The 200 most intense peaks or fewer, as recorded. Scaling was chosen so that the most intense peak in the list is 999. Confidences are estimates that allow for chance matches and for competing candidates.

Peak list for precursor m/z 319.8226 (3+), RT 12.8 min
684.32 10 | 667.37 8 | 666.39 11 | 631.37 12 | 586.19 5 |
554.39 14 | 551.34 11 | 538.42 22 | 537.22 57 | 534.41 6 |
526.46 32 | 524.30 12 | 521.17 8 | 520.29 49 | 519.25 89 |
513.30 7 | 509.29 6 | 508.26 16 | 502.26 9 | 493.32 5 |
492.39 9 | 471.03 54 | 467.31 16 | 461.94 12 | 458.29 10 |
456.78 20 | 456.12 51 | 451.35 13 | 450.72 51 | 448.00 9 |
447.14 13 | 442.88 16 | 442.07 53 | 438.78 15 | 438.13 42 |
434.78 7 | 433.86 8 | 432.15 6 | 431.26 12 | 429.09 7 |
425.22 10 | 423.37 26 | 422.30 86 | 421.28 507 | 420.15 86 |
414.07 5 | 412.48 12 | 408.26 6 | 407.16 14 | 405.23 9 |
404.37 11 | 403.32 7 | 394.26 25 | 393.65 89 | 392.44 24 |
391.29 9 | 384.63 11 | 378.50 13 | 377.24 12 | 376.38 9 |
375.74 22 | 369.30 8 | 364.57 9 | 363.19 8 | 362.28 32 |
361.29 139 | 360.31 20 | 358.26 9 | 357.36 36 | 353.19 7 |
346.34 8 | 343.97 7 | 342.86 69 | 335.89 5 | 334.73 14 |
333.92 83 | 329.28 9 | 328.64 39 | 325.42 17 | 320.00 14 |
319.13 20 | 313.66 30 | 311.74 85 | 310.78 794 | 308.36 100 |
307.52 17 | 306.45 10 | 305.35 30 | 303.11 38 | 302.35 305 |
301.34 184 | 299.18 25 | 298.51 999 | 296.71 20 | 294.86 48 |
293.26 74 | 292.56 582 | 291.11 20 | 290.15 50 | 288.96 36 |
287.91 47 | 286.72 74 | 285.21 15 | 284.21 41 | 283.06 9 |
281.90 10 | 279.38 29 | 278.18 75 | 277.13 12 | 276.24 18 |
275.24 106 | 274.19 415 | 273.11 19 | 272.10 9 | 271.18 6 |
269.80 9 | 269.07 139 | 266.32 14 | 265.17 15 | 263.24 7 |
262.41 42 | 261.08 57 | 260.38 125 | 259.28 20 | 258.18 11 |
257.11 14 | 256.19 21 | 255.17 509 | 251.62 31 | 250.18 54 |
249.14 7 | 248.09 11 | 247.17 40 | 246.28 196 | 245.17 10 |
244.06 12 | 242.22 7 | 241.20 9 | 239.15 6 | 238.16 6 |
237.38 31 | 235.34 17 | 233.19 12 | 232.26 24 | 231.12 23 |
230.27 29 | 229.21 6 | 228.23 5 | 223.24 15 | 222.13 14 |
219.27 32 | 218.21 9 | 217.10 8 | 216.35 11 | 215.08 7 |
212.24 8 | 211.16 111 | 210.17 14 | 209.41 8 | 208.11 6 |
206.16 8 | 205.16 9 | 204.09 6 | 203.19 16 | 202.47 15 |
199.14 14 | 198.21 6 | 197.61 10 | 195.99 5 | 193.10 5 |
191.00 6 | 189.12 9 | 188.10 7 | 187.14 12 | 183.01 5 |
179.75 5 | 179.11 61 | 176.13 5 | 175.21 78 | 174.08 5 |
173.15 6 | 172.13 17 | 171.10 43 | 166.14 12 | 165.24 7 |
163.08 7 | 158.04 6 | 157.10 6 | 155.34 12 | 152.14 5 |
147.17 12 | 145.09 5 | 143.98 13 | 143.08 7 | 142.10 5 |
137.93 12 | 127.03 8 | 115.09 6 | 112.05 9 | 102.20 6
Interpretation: GNHEVM[+15.9949]VR
Confidence: probable
Modified residues: oxidation on M6; Theoretical neutral mass: 956.4498 Da; Mass error: -4.0 ppm; Intensity explained: 19%; Bonds covered: 5 of 7; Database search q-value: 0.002; Neutral mass: 956.446 Da
Peak annotations: 175.21 -> y1, 269.07 -> b5²⁺, 274.19 -> y2, 333.92 -> b6-H2O²⁺, 393.65 -> y6²⁺, 420.15 -> b4-H2O, 421.28 -> y3, 422.30 -> y3 13C, 438.13 -> b4, 519.25 -> b5-H2O, 537.22 -> b5, 538.42 -> b5 13C

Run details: Origin (species): Granulicella sp. The enzyme used for digestion was trypsin. Acquisition: CID on LTQ Orbitrap Velos. MS2 resolution: low (0.5 m/z tolerance).